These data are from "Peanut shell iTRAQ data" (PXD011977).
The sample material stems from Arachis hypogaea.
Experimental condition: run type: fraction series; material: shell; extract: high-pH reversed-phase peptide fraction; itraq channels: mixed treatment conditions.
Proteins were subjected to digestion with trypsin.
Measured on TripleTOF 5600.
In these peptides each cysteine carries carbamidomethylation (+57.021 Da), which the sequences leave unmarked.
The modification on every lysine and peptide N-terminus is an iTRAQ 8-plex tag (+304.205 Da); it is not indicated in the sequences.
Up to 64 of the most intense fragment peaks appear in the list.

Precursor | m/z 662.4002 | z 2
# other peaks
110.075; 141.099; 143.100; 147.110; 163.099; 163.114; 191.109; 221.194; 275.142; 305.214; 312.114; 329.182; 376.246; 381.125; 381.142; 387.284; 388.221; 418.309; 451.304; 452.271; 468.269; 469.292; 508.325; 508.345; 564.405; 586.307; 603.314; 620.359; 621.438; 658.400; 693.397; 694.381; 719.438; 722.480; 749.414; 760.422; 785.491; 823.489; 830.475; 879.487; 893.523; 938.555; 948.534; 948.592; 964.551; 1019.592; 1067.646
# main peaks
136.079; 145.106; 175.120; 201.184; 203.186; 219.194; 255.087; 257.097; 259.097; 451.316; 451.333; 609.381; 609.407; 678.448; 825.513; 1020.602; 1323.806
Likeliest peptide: AYVIADVLR [50%]
Marked peaks: 175.120 is y1 | 305.214 is intact tag | 376.246 is b1 | 620.359 is b3-H2O | 785.491 is y7 | 948.534 is y8